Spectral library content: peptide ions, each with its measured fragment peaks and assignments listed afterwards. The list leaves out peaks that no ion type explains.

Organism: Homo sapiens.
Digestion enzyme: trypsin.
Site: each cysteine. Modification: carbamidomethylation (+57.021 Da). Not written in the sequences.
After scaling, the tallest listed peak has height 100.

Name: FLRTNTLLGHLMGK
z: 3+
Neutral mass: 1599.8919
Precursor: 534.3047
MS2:
1153.6450: 16 b10; 1125.6550: 11 a10; 1016.5874: 26 b9; 868.5078: 8 y8; 846.4852: 45 b7; 818.4912: 24 a7
755.4242: 76 y7; 733.3986: 100 b6; 715.3865: 41 b6-H2O; 705.4052: 41 a6; 642.3389: 71 y6; 633.8675: 5 b11^2
632.3488: 26 b5; 585.3154: 10 y5; 485.2790: 6 y9^2; 448.2583: 21 y4; 439.2120: 8 internal-GHLM; 421.2573: 12 internal-LLGH
335.1741: 15 y3; 308.1716: 38 internal-LGH; 251.1505: 7 internal-HL; 233.1644: 14 a2; 223.1556: 4 internal-HL-CO; 215.1398: 5 internal-TL
204.1339: 16 y2; 195.0880: 14 internal-GH; 187.1449: 6 internal-TL-CO; 186.1240: 5 y2-H2O; 167.0938: 6 internal-GH-CO; 147.1129: 21 y1
$$$$
Certainty: almost certain